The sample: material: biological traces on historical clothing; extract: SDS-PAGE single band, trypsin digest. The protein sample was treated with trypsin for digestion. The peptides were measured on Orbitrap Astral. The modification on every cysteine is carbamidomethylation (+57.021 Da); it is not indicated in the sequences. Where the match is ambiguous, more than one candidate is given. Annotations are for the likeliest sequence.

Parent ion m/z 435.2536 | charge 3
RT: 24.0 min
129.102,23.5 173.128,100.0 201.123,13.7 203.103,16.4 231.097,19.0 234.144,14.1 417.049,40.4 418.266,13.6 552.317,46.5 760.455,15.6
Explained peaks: 234.144 = y2; 418.266 = y4; 760.455 = y7; 552.317 = y10++; 201.123 = b2; 129.102 = y1-H2O; 173.128 = a2; 203.103 = internal-TE-CO; 231.097 = internal-TE
Peptide call: SLTEIKDVLASK
Probability correct: 90%
Runners-up: none found
Monoisotopic mass: 1302.7395 Da; Share of listed intensity explained: 87%; Bonds covered: 4 of 11; Precursor neutral mass: 1302.739 Da; Order not shown by the fragments: S1-L2, T3-I5, K6-V8, L9-A10, S11-K12